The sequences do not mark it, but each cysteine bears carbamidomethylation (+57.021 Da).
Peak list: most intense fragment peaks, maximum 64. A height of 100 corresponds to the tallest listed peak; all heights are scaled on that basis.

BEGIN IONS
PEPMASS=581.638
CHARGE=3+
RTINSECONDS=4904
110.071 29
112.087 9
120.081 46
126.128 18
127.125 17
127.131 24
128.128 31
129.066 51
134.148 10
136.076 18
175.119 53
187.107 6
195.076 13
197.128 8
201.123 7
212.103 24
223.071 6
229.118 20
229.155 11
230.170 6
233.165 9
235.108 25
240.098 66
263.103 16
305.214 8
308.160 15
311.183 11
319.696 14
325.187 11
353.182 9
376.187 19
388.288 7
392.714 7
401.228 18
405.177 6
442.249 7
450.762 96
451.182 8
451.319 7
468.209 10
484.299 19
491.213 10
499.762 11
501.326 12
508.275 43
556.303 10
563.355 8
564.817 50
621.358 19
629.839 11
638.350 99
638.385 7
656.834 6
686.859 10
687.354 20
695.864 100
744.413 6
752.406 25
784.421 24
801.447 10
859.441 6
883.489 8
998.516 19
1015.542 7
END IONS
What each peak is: 110.071 -> Imm-H; 112.087 -> Imm-R-NH3; 120.081 -> Imm-F; 136.076 -> Imm-Y; 175.119 -> y1; 201.123 -> ID-CO internal; 212.103 -> a2; 223.071 -> b2-NH3; 229.118 -> ID internal; 235.108 -> DF-CO internal; 240.098 -> b2; 263.103 -> DF internal; 311.183 -> y5-NH3(2+); 319.696 -> y5(2+); 325.187 -> a3; 353.182 -> b3; 376.187 -> IDF internal; 392.714 -> y6-NH3(2+); 401.228 -> y6(2+); 442.249 -> y7-NH3(2+); 450.762 -> y7(2+); 451.182 -> b4-NH3; 468.209 -> b4; 484.299 -> y4-NH3; 491.213 -> DFLD internal; 499.762 -> y8-NH3(2+); 501.326 -> y4; 508.275 -> y8(2+); 556.303 -> y9-NH3(2+); 564.817 -> y9(2+); 621.358 -> y5-NH3; 629.839 -> y10-NH3(2+); 638.350 -> y10(2+); 638.385 -> y5; 686.859 -> y11-H2O(2+); 687.354 -> y11-NH3(2+); 695.864 -> y11(2+); 752.406 -> y12(2+); 784.421 -> y6-NH3; 801.447 -> y6; 883.489 -> y7-NH3; 998.516 -> y8-NH3; 1015.542 -> y8
Call: [Gln->pyro-Glu]-QQIDFLDVYHGLRR
Estimated confidence: high
Explained intensity: 79%
Cleavages seen: 10 of 13
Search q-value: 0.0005
Protein: LETM1 domain-containing protein 1 (Letmd1, Q924L1)
Location: 175-188
Order taken from the database: Q1-Q2, G11-R13

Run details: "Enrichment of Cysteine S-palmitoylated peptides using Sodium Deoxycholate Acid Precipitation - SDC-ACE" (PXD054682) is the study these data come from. The study's record names Acyrthosiphon pisum and Mus musculus. Digestion: trypsin. The data were collected using HCD fragmentation.